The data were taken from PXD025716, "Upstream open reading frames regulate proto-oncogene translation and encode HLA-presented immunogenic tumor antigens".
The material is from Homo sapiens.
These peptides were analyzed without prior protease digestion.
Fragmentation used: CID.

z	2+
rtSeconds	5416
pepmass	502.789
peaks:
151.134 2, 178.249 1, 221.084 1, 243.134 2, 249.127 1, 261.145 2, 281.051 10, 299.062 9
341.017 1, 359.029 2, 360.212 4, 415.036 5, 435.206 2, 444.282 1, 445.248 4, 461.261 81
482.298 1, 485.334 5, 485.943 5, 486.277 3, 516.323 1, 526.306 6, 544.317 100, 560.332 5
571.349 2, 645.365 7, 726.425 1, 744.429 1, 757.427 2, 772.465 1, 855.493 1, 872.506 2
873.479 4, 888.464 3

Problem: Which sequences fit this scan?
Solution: SLMLVTVEL 0.99

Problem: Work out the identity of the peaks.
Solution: 261.145: y2 | 360.212: y3 | 461.261: y4 | 560.332: y5 | 445.248: b4 | 544.317: b5 | 645.365: b6 | 744.429: b7 | 873.479: b8 | 243.134: y2-H2O | 526.306: b5-H2O | 726.425: b7-H2O | 516.323: a5
Probably co-isolated: TLATIAWMV [z=2] - 249.127: y2 | 435.206: y3 | 571.349: b6 | 757.427: b7 | 888.464: b8